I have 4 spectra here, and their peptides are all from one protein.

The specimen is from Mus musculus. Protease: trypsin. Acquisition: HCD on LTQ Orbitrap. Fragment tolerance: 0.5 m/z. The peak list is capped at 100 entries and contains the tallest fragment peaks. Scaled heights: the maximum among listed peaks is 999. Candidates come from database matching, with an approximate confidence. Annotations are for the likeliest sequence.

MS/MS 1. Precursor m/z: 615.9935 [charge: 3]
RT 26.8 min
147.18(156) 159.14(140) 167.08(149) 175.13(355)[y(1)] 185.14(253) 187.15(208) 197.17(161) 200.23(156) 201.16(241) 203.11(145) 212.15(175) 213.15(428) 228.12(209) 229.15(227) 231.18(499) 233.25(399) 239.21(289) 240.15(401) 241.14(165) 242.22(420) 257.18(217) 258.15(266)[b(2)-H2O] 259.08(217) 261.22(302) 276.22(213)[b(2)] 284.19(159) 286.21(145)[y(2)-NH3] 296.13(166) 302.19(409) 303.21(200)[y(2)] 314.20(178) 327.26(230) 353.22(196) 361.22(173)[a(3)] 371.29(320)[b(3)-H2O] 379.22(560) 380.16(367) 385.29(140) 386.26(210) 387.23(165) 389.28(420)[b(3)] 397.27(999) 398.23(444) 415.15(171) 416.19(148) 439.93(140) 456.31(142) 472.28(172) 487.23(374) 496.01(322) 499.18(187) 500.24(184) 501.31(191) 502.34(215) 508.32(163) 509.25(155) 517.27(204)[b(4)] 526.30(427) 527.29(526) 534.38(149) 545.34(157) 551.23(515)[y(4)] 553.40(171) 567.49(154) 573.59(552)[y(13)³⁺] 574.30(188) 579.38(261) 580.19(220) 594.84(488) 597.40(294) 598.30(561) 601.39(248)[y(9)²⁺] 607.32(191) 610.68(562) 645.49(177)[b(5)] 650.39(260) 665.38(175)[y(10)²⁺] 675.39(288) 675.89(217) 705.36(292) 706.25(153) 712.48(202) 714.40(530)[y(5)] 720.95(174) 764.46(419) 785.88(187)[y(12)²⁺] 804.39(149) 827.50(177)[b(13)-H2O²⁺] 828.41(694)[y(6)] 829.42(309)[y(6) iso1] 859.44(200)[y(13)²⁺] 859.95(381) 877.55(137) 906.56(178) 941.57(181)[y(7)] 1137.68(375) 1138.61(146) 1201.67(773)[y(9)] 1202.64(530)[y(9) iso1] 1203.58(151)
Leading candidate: KFIQKPYINYTM(ox)QR, 99%

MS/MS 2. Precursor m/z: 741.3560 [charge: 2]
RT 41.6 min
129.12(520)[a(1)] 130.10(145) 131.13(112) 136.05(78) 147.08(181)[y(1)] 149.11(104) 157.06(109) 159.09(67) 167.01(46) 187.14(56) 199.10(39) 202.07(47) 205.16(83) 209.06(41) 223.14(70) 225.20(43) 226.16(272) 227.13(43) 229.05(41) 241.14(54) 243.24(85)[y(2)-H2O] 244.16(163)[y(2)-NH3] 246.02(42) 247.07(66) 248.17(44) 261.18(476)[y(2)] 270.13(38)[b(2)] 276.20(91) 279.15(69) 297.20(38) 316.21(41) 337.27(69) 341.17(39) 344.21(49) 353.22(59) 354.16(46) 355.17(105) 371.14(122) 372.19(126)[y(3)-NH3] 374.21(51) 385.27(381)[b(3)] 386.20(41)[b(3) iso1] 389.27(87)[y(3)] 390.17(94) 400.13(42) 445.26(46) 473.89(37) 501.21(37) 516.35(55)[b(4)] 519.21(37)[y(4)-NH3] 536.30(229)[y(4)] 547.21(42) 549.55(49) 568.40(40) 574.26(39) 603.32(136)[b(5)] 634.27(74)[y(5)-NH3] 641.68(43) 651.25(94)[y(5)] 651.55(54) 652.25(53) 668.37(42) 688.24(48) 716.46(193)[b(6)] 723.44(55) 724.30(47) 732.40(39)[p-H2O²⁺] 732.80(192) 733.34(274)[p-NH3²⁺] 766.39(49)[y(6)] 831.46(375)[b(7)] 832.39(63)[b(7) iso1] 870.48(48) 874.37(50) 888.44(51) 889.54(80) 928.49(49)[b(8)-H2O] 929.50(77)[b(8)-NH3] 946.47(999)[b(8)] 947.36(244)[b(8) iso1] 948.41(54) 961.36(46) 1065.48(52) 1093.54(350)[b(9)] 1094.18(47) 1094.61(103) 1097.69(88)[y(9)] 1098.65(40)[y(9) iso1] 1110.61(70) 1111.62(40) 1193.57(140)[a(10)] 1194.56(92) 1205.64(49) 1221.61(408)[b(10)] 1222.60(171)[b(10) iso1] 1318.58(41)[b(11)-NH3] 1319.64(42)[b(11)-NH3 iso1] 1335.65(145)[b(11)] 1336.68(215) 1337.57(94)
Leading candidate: RIDMSLDDFQNK, 99%

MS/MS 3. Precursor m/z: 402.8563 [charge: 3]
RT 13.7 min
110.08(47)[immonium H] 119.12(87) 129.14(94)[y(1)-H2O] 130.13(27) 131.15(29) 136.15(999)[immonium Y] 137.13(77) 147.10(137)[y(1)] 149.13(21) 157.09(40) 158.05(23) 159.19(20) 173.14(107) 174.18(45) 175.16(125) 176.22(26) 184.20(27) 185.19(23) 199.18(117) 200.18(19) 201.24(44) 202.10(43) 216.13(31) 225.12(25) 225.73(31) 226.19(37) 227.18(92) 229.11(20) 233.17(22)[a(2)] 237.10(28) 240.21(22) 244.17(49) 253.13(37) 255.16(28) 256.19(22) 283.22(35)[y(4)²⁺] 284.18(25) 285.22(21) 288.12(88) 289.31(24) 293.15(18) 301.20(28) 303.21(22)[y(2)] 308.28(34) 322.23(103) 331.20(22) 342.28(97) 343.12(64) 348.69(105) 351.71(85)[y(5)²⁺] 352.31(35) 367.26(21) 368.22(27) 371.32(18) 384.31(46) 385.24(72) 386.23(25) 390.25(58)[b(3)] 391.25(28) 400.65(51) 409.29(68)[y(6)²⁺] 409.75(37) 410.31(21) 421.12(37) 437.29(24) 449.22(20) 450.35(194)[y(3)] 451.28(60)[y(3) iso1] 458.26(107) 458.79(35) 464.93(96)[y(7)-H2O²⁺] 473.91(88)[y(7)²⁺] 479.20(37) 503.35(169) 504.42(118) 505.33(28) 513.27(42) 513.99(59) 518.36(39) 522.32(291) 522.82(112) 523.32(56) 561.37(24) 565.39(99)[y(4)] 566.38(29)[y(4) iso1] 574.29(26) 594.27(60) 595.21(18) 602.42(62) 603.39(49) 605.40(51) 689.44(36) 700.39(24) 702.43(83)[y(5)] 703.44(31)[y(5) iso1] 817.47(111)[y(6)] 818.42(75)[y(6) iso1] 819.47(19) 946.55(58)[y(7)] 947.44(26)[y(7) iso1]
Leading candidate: YPEDHDFRK, 99%

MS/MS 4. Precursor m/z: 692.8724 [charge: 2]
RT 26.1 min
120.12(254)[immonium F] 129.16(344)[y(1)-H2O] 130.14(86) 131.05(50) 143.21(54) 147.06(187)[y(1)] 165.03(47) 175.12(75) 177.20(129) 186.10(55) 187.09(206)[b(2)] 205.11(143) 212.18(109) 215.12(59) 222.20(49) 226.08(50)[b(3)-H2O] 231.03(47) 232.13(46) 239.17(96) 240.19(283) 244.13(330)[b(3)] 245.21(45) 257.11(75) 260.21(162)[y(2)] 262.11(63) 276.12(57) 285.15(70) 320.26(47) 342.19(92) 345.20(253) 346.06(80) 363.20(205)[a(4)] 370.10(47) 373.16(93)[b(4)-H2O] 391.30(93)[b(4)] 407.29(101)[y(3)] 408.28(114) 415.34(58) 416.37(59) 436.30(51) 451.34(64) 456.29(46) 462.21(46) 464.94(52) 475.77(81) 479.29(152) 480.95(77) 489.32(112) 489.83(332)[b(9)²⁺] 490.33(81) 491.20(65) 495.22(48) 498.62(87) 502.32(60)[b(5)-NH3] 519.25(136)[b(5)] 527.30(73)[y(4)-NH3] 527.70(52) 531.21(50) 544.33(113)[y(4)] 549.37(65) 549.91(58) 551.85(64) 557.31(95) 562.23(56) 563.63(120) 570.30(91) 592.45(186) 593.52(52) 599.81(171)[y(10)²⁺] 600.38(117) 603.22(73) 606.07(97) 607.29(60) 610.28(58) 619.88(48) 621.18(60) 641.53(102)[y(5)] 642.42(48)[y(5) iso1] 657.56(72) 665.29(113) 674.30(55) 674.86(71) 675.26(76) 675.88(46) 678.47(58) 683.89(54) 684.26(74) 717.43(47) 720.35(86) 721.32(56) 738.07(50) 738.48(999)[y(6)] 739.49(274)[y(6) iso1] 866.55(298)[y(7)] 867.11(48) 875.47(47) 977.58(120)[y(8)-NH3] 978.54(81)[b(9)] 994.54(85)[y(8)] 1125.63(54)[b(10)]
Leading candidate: ADGFQKPPHFIK, 99%

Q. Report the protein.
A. BCLAF1 and THRAP3 family member 3 (Bclaf3, A2AG58).

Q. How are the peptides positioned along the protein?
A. YPEDHDFRK (223-231), RIDMSLDDFQNK (537-548), ADGFQKPPHFIK (611-622), KFIQKPYINYTMQR (627-640).

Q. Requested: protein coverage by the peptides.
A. In residues: 47 of 752, or 6%.